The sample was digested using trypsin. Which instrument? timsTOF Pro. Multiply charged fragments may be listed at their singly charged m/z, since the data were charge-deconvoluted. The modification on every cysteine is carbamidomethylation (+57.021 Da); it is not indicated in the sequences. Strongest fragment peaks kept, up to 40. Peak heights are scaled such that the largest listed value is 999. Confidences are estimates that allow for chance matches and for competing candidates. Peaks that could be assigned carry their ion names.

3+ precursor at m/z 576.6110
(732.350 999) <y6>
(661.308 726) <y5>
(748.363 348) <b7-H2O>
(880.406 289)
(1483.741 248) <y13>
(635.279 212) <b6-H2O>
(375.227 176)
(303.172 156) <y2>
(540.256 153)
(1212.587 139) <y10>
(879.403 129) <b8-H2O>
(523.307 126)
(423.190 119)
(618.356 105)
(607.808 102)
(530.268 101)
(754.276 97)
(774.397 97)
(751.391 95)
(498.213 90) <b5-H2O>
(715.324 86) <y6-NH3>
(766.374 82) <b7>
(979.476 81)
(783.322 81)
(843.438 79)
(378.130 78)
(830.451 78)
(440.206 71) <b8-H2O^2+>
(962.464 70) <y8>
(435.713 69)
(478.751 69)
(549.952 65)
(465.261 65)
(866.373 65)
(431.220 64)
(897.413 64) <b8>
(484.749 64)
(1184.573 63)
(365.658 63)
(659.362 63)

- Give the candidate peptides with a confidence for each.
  {"EDLSAHLMVAGWDQR": 0.99}

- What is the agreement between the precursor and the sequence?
  Calc. m/z 576.6105, error +0.8 ppm.